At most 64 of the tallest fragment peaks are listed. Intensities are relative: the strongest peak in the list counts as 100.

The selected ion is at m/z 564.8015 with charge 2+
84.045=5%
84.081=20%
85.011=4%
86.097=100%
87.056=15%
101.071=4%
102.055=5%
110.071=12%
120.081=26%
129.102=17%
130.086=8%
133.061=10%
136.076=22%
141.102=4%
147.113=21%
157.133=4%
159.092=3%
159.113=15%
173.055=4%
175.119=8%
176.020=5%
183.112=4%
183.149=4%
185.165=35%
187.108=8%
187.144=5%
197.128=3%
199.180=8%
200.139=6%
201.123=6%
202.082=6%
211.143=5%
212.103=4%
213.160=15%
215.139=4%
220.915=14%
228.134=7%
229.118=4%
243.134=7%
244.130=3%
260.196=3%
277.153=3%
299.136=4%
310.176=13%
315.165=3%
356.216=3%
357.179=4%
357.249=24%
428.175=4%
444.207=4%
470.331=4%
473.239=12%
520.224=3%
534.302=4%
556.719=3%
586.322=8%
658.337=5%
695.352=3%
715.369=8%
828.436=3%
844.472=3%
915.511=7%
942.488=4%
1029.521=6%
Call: VSNLEIYYK - almost certain, 99%
Precursor error: +1.9 ppm
Explained intensity: 51%
Bond coverage: 8 of 8
Precursor neutral mass: 1127.588 Da
Peak annotations:
84.045=5% <imm E-H2O>
84.081=20% <imm K-NH3>
85.011=4% <?>
86.097=100% <imm L/I>
87.056=15% <imm N>
101.071=4% <?>
102.055=5% <imm E>
110.071=12% <?>
120.081=26% <?>
129.102=17% <y(1)-H2O>
130.086=8% <y(1)-NH3>
133.061=10% <?>
136.076=22% <imm Y>
141.102=4% <?>
147.113=21% <y(1)>
157.133=4% <?>
159.092=3% <?>
159.113=15% <a(2)>
173.055=4% <?>
175.119=8% <?>
176.020=5% <?>
183.112=4% <?>
183.149=4% <?>
185.165=35% <?>
187.108=8% <b(2)>
187.144=5% <?>
197.128=3% <?>
199.180=8% <?>
200.139=6% <?>
201.123=6% <?>
202.082=6% <?>
211.143=5% <?>
212.103=4% <?>
213.160=15% <?>
215.139=4% <?>
220.915=14% <?>
228.134=7% <?>
229.118=4% <?>
243.134=7% <?>
244.130=3% <?>
260.196=3% <?>
277.153=3% <?>
299.136=4% <?>
310.176=13% <y(2)>
315.165=3% <int SNL>
356.216=3% <int LEI>
357.179=4% <int NLE>
357.249=24% <?>
428.175=4% <?>
444.207=4% <int SNLE>
470.331=4% <?>
473.239=12% <y(3)>
520.224=3% <?>
534.302=4% <?>
556.719=3% <?>
586.322=8% <y(4)>
658.337=5% <?>
695.352=3% <?>
715.369=8% <y(5)>
828.436=3% <y(6)>
844.472=3% <?>
915.511=7% <?>
942.488=4% <y(7)>
1029.521=6% <y(8)>

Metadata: The sample was obtained from Saccharomyces cerevisiae. Sample details: strain: BY4741; material: anti-HA immunoprecipitate of cell lysate; genotype: rub1 deletion expressing HA-tagged yeast Rub1; treatment: anti-HA immunoprecipitation; medium: YPD; extract: in-gel tryptic digest. Enzymatic digestion was performed using trypsin. Recorded with HCD fragmentation (instrument: Q Exactive HF).